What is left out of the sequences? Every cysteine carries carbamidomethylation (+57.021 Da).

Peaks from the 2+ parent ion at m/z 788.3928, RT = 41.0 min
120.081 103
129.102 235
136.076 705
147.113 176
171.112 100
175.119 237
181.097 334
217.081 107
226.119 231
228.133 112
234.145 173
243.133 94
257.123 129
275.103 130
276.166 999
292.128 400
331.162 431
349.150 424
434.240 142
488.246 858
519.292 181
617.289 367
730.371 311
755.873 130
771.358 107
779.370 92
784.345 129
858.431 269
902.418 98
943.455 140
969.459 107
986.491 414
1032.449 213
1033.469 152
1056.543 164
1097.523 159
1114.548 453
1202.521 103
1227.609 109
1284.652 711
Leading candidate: YQGLQQQLEPDTR
Est. probability: 99%
Modifications: none; Monoisotopic mass: 1574.7689 Da; Explained intensity: 66%; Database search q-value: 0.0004; Observed mass: 1574.771 Da; Peptide ends: one end was not made by the enzyme; Order not fixed by the main ion series: Y1-Q2, P10-D11
Peak annotations:
  276.166 y2
  488.246 y4
  1284.652 y11
  136.076 immonium Y
  1114.548 y9
  349.150 b3
  986.491 y8
  292.128 b2
  617.289 y5
  730.371 y6
  858.431 y7
  175.119 y1
  1097.523 y9-NH3
  275.103 b2-NH3
  257.123 int. QQ
  217.081 int. DT
  969.459 y8-NH3
  171.112 int. GL
  243.133 int. LE

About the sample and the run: Digestion of the proteins employed trypsin. Which fragmentation method? HCD.